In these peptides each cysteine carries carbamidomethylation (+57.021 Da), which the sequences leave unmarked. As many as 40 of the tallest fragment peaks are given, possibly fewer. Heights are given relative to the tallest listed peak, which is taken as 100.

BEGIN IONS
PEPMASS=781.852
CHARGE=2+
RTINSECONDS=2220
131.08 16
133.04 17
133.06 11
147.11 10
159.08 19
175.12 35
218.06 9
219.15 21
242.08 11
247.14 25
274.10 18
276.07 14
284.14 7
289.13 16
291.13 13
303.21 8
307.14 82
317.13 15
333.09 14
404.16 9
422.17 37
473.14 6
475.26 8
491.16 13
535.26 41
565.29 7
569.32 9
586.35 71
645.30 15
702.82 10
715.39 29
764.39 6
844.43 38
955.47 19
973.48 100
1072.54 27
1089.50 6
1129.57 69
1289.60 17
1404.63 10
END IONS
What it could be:
1. SADCGVEEEPWKR (0.99)
Modifications: only the fixed ones
Formula: C65H99N19O24S
Bond coverage: 10 of 12
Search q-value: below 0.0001
Protein: Amino acid transporter (SLC1A2, A0A6J2BSZ7)
Taxon: Zalophus californianus
Assigned peaks: y1 +R 175.12; y2 +K 303.21; y4 +PW 586.35; y5 +E 715.39; y6 +E 844.43; y7 +E 973.48; y8 +V 1072.54; y9 +G 1129.57; y9(2+) 565.29; y10 +C 1289.60; y10(2+) 645.30; y11 +D 1404.63; y11(2+) 702.82; b2 +SA 159.08; b3 +D 274.10; b5 +CG 491.16; y4-17 569.32; y7-18 955.47; b5-18 473.14; a2 131.08; internal-CG 218.06; internal-DC 276.07; internal-PW 284.14; internal-CGV 317.13; internal-DCG 333.09; Imm-C(cam) 133.04

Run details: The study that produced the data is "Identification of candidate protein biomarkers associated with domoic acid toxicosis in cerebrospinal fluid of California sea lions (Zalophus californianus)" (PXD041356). Species of origin: Zalophus californianus. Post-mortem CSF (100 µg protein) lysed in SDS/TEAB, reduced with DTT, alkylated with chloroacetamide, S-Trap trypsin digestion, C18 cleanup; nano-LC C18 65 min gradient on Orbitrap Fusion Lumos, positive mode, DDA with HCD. Conditions of this sample: material: cerebrospinal fluid; setting: stranded animals in rehabilitation, collected post-mortem. Digestion enzyme: trypsin. Spectra were acquired on Orbitrap Fusion Lumos.